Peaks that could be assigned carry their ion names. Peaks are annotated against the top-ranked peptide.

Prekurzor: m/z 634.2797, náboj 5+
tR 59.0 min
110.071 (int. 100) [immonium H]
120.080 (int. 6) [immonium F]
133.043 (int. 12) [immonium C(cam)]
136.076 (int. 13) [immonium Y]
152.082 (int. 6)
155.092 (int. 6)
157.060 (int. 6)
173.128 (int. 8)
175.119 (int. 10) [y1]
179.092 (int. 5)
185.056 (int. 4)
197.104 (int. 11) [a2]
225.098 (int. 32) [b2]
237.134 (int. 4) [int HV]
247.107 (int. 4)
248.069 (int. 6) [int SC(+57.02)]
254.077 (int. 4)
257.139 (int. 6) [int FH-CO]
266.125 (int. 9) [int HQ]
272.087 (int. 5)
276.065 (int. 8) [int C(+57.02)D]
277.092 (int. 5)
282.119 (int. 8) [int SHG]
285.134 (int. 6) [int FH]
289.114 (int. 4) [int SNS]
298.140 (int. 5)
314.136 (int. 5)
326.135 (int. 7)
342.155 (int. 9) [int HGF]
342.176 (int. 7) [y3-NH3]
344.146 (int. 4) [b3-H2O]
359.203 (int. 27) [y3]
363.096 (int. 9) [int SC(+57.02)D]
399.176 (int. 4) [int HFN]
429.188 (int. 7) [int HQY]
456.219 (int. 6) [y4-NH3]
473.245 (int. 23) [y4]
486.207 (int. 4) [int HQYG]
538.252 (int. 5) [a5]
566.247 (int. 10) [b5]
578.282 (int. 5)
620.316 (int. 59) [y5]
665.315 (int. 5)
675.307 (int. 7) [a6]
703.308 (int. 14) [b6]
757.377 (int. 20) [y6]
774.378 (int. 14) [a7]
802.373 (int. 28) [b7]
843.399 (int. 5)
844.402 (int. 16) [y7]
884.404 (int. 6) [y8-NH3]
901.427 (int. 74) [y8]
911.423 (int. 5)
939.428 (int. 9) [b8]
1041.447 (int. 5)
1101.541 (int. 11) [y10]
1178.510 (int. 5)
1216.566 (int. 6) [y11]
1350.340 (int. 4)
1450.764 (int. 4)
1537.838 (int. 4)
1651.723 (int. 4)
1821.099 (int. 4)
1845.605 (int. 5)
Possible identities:
1) HSHGFHVHQYGDTSNSC(+57.02)DSLGSHFNPSR - 99%
Modifications: carbamidomethylation on C17
Theoretical neutral mass: 3166.3448 Da
Precursor mass error: +5.4 ppm
Share of listed intensity explained: 83%
Bond coverage: 14 of 27
Observed mass: 3166.362 Da
Order taken from the database: H1-S2, H3-F5, Q9-C17, S19-L20, P26-S27

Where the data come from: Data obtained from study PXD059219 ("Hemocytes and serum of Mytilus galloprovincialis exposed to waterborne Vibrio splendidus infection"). Organism(s): Mytilus galloprovincialis. Mediterranean mussels were challenged with waterborne Vibrio splendidus for 24 hours and hemolymph proteomes were compared with unchallenged controls. Hemocytes and serum were analysed separately, each as a TMT 10-plex of 5 control and 5 infected pools, fractionated into 8 high-pH fractions. The sample was digested using trypsin. Instrument | LTQ Orbitrap Elite.